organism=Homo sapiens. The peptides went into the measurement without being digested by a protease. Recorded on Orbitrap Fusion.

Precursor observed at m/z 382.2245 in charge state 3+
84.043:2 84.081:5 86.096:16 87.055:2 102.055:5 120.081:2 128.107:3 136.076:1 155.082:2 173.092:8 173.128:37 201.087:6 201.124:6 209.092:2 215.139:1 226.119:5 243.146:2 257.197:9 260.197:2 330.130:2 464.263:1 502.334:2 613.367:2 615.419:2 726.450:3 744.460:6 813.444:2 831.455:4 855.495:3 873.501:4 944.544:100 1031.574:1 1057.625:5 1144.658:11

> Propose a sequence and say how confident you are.
SIAEELNKKL
Estimated confidence: very high
Other possibilities: nothing close

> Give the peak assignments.
944.544 -> y8 | 173.128 -> a2 | 86.096 -> Imm-L/I | 1144.658 -> p | 257.197 -> internal-KK | 173.092 -> internal-AE-CO | 744.460 -> y6 | 201.124 -> b2 | 201.087 -> internal-AE | 1057.625 -> y9 | 84.081 -> Imm-K-NH3 | 102.055 -> Imm-E | 873.501 -> y7 | 855.495 -> y7-H2O | 726.450 -> y6-H2O | 260.197 -> y2 | 243.146 -> internal-NK | 87.055 -> Imm-N | 615.419 -> y5 | 502.334 -> y4 | 330.130 -> internal-AEE | 464.263 -> y8-NH3++

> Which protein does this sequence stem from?
DNA-directed RNA polymerase III subunit RPC8 (POLR3H, Q9Y535), residues 25 to 34.

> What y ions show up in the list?
y2, y4, y5, y6, y7, y8 and y9.

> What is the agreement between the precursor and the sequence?
The error is +1.5 ppm relative to the theoretical m/z of 382.2239.

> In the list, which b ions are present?
b2.